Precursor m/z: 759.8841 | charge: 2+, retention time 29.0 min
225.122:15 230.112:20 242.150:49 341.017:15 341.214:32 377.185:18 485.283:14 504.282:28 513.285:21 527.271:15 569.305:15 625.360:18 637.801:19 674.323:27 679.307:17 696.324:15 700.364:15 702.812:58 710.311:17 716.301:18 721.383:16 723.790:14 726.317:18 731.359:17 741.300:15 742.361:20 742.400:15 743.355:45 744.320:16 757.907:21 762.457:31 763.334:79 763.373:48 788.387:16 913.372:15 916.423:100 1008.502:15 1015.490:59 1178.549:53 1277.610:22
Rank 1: LQVYVNQANDAQR (probable)
Theoretical neutral mass: 1517.7587 Da
Bonds covered: 5 of 12
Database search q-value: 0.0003
Annotated peaks: 225.12 (b2-NH3), 242.15 (b2), 341.21 (b3), 504.28 (b4), 674.32 (y6), 700.36 (b6-NH3), 916.42 (y8), 1015.49 (y9), 1178.55 (y10), 1277.61 (y11)

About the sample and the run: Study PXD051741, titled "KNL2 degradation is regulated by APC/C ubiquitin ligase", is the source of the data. Species of origin: Arabidopsis thaliana. Recorded for this sample: extract: IgG bead affinity purification, in-gel tryptic digest. Proteins were digested with trypsin. Which instrument? maXis.